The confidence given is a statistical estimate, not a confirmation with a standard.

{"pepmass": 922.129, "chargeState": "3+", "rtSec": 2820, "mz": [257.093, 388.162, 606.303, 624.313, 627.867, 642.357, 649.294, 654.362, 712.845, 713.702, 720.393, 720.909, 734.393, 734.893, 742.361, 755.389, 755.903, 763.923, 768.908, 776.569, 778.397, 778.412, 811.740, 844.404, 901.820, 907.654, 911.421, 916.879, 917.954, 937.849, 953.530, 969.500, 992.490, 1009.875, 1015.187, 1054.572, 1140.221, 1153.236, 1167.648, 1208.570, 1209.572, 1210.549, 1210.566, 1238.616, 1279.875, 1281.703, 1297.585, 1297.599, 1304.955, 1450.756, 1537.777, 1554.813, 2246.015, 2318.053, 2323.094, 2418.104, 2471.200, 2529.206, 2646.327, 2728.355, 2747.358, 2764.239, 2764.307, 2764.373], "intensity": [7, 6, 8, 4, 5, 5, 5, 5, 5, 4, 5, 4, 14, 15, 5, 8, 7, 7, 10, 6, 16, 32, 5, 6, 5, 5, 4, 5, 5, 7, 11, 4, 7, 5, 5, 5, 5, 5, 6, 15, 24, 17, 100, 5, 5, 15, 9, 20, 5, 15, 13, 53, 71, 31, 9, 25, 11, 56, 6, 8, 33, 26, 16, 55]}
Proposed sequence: VTQIGAHFVTLNWSPSSNEDITGYK
Est. probability: 0.90
PTMs: none
Explained intensity: 40%
Backbone bonds with an ion: 7 of 24
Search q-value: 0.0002
Protein match: T9SS C-terminal target domain-containing protein (D1632_14110, A0A3M7L9R1)
Location: 302-326
Measured neutral mass: 2763.365 Da
Stretches of unproven order: V1-I4, G5-V9, P15-K25
Ion assignments:
| m/z | ion |
|---|---|
| 388.162 | internal-NWS |
| 649.294 | y12++ |
| 734.393 | b13++ |
| 734.893 | b13++ 13C |
| 768.908 | b14-H2O++ |
| 953.530 | b9 |
| 1054.572 | b10 |
| 1167.648 | b11 |
| 1209.572 | y22-H2O++ |
| 1210.566 | y11 |
| 1281.703 | b12 |
| 1297.585 | y12 |
| 1450.756 | b13-NH3 |
| 1537.777 | b14-NH3 |
| 1554.813 | b14 |
| 2323.094 | y21 |
| 2764.373 | precursor |

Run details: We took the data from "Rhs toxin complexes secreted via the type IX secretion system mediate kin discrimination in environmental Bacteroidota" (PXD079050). The origin of the sample is Chryseobacterium nematophagum. Sample details: material: culture supernatant (secreted proteins); genotype: wild type; time: overnight culture; extract: TCA precipitation. Enzyme: trypsin. Tandem mass spectra were obtained on timsTOF HT.